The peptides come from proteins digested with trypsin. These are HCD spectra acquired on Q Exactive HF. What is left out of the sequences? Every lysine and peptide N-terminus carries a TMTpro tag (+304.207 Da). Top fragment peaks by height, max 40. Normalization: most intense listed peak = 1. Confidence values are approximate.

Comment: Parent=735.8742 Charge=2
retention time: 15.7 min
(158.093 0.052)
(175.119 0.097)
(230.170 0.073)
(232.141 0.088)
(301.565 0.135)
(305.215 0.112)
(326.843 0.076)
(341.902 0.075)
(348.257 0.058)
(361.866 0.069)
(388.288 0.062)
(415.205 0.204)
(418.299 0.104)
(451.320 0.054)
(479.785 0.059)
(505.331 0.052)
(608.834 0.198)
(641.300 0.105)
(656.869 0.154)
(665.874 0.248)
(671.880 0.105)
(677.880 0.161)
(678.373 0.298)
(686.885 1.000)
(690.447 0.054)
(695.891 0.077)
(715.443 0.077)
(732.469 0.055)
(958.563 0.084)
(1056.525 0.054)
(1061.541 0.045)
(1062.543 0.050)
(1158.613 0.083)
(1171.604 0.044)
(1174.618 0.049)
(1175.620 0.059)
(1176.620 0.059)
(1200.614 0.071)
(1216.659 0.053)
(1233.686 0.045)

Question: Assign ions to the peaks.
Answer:
175.119: y1
232.141: y2
418.299: b1
505.331: b2
732.469: b4
958.563: b6
479.785: b6++
158.093: y1-NH3
415.205: y5-H3PO4
641.300: y7-H3PO4
715.443: b4-NH3
686.885: precursor-H3PO4++
305.215: intact tag

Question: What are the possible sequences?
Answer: {"LSARPEGGS(ph)GR": "99%"}